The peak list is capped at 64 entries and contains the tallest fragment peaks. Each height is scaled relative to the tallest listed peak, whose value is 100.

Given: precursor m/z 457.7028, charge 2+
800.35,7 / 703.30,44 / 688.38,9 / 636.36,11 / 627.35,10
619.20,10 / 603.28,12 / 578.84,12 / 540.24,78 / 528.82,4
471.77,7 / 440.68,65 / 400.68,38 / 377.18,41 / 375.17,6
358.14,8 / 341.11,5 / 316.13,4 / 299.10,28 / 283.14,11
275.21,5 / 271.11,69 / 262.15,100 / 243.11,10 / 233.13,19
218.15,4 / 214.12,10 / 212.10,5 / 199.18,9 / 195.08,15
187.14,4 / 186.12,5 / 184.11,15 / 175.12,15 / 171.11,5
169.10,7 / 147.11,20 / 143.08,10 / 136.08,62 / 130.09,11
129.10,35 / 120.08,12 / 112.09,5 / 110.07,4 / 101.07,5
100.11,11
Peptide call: NPYYDSR
Match confidence: 99%
Also possible: nothing close
Formula: C40H55N11O14
Monoisotopic mass: 913.3930 Da
Precursor mass error: -2.1 ppm
Bonds covered: 6 of 6
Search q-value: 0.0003
Observed mass: 913.391 Da
Peptide ends: one end was not made by the enzyme
Order taken from the database: none
Fragment annotation: {"175.12": "y1", "262.15": "y2", "377.18": "y3", "540.24": "y4", "703.30": "y5", "800.35": "y6", "400.68": "y6^2+", "212.10": "b2", "375.17": "b3", "195.08": "b2-17", "358.14": "b3-17", "184.11": "a2", "112.09": "immonium R-17", "136.08": "immonium Y"}

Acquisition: Organism: Mus musculus. Sample conditions: material: brain. Protein digestion was performed with trypsin. MS/MS acquired on Q Exactive.